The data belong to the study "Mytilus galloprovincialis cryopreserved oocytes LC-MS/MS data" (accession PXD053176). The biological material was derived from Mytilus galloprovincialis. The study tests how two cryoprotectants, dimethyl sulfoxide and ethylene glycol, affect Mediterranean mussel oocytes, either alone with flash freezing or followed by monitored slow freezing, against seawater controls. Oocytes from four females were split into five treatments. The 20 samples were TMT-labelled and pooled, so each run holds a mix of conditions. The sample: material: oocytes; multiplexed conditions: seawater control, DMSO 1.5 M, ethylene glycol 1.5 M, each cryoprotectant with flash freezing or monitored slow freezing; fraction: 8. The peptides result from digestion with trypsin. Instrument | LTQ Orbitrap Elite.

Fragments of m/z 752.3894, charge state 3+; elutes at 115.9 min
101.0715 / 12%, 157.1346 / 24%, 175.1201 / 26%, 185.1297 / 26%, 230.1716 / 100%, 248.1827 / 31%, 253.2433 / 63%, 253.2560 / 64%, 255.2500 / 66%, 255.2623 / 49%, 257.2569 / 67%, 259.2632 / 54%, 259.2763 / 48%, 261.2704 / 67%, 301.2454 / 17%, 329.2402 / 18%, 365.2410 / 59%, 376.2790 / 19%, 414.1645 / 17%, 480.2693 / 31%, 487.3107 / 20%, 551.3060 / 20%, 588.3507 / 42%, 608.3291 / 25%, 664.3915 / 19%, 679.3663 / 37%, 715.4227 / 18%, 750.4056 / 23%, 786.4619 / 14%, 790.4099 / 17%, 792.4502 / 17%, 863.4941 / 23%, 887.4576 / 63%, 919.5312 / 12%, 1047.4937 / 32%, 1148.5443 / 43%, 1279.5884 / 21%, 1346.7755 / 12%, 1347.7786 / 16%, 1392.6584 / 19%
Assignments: intact tag (230.1716), y8+ (887.4576), y10+ (1148.5443), y5+ (588.3507), y9+ (1047.4937), y1+ (175.1201), b6+ (863.4941), y11+ (1279.5884), b4+ (664.3915), y12+ (1392.6584), internal PSDN (414.1645), y7+ (790.4099), b5+ (792.4502), immonium Q (101.0715)
Rank 1: [+229.1629]-IASYQALMTC[+57.0215]PSDNVLSR
Estimated confidence: 0.99
Other contenders: nothing close
Mods: a TMT 6/10/11-plex tag on the N-terminus and carbamidomethylation on C10 | Molecular formula: C93[13C]4H160N25[15N]O31S2 | Precursor error: +7.7 ppm | Neutral mass: 2254.146 Da | Residues the ladder does not order: I1-Y4, S12-D13, N14-S17